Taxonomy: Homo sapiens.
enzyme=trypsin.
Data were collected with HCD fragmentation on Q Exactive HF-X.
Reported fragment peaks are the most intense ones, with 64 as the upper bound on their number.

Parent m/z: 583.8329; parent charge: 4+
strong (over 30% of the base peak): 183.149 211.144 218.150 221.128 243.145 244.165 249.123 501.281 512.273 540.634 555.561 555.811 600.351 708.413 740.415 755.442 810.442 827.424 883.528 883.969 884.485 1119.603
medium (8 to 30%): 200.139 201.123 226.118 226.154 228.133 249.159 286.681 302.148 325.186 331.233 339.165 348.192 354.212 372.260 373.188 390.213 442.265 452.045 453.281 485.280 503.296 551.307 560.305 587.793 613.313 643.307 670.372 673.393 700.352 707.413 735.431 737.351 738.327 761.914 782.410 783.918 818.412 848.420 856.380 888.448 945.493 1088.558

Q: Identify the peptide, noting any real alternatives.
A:
#1 IPLNKFPGFAKPGTEQYLLAK (confident, 99%)

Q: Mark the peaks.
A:
mz,ion
183.149,a2
200.139,y2-H2O
201.123,y2-NH3
211.144,b2
218.150,y2
302.148,internal FPG
325.186,internal PLN
331.233,y3
354.212,internal AKPG
373.188,internal PGFA
390.213,internal NKF
453.281,internal PLNK
501.281,internal PGFAK
503.296,internal LNKF
540.634,y15+++
555.561,y20++++
555.811,y20++++ iso1
560.305,y10++
600.351,internal PLNKF
670.372,y18+++
735.431,y6
740.415,y20+++
761.914,y14++
810.442,y15++
883.969,y16++
1119.603,y10